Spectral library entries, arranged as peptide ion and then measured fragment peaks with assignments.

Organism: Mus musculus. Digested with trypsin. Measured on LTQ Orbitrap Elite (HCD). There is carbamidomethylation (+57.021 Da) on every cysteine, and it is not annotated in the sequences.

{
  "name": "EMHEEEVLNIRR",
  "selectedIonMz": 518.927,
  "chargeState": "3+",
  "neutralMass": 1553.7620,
  "mz_array": [120.080,129.102,130.086,136.075,143.118,147.113,167.081,171.112,175.119,178.278,178.298,185.092,201.123,225.098,233.095,247.135,249.160,267.108,296.670,306.145,306.701,310.176,338.182,352.143,380.139,383.703,385.754,398.150,420.228,432.233,450.275,475.913,493.262,502.272,503.275,504.278,506.920,507.251,510.283,512.924,514.796,541.319,551.637,570.310,579.317,615.358,616.358,629.301,639.341,647.847,650.361,654.405,667.329,694.335,713.371,722.375,729.440,730.445,778.397,795.430,808.448,813.423,865.431,893.508],
  "intensity_array": [9.3,31.7,6.9,32.0,15.1,9.8,8.5,5.2,30.8,8.8,5.8,11.8,15.7,16.8,10.9,5.0,9.3,5.5,6.1,7.9,23.4,7.9,7.8,5.2,13.3,5.8,10.6,7.0,6.8,97.7,11.1,11.5,9.8,9.4,12.4,12.6,7.7,14.3,9.4,100.0,31.7,8.1,4.9,12.5,69.3,9.2,17.4,4.3,6.6,41.9,10.1,4.4,5.9,4.6,4.3,4.3,6.8,10.2,4.4,8.8,5.6,22.4,15.9,6.7],
  "assignment": ["","","","","","","","","y1","","","","","","a2","","","","","","","","","","b3-H2O","","y6++","b3","","y10+++","y7++","y11+++","","","","","","","","prec-H2O+++","y8++","y4-NH3","","y9-H2O++","y9++","","","","","y10++","","y5-NH3","","","y11++","","","","","","","","",""]
}
P(correct): 99%

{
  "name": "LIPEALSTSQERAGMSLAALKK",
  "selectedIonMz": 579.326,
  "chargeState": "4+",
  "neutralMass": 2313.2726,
  "mz_array": [120.081,129.102,130.086,136.076,147.113,157.133,159.092,173.129,175.119,178.281,178.300,185.128,199.108,199.181,201.123,216.114,227.103,227.176,230.078,242.187,265.687,272.176,275.208,298.140,300.170,383.228,388.292,411.223,459.330,518.531,522.784,523.035,530.367,570.819,571.306,614.300,618.649,621.675,662.341,679.827,680.321,690.708,691.037,696.710,701.896,714.338,723.341,723.840,735.375,745.411,746.856,747.356,779.876,795.935,796.436,815.400,839.451,851.427,859.462,880.471,895.997,931.512,966.419,996.034],
  "intensity_array": [15.3,41.8,5.5,16.2,12.3,9.5,7.9,6.1,14.1,28.0,6.3,6.8,26.3,92.6,6.3,6.6,39.2,26.8,7.0,5.6,8.5,16.1,8.4,32.1,7.6,8.2,7.5,14.2,22.2,6.5,83.9,93.2,31.8,8.0,12.1,10.8,11.3,6.0,16.0,5.9,12.5,7.0,10.6,100.0,8.3,13.8,16.3,18.9,7.4,14.8,8.8,14.1,7.6,15.9,19.4,8.1,51.1,6.3,26.9,5.6,17.5,43.8,5.5,18.3],
  "assignment": ["","y1-H2O","y1-NH3","","y1","","","","","","","","","a2","","","","b2","","","y5++","","y2","int PEA","","","y3","int IPEA","y4","","y20++++","y20++++ 13C","y5","","","","","","","","","","","y20+++","y13++","","","","","y14++","","","","y15++","y15++ 13C","","y16++","","","","y17++","y18++","","y19++"]
}
P(correct): 99%

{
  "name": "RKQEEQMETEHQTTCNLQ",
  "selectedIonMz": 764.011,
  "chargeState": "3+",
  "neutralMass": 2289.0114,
  "mz_array": [129.103,130.050,147.077,147.113,171.113,178.289,199.108,213.088,260.161,275.082,284.125,314.136,371.158,385.174,444.210,454.196,472.206,489.306,528.292,571.809,580.267,607.327,647.629,664.842,665.345,671.350,698.305,699.832,713.368,713.857,714.336,722.341,740.373,741.378,741.877,752.384,754.331,754.878,757.409,757.740,758.709,777.857,806.371,819.376,819.876,828.380,829.481,860.893,869.900,878.901,904.414,913.415,958.918,1007.434,1015.939,1055.576,1058.483,1063.978,1072.482,1142.606,1213.654,1289.589,1328.681,1426.635],
  "intensity_array": [16.7,54.5,83.6,12.3,12.9,23.0,12.5,12.0,20.8,8.5,11.9,20.2,8.4,24.8,9.4,15.8,33.5,13.7,10.2,12.1,8.7,9.7,8.9,13.9,15.8,8.3,13.9,12.8,31.2,30.0,13.6,13.3,10.0,17.0,17.9,9.6,11.3,30.4,9.7,19.7,10.3,35.7,9.3,10.0,15.9,23.6,41.6,12.5,23.6,22.1,9.1,10.2,15.9,18.3,100.0,79.1,16.6,10.3,35.2,26.3,9.6,18.2,10.4,10.3],
  "assignment": ["","y1-NH3","y1","","","","","","y2","","","","","","","","","","","","","","","","","b5","","","","","","","","","","","","","","","","b12++","","b13-H2O++","b13-H2O++ 13C","b13++","","","b14-H2O++","b14++","","b7-NH3","b15++","b16-NH3++","b16++","","","b17-NH3++","b17++","","","b10","","b11"]
}
P(correct): 98%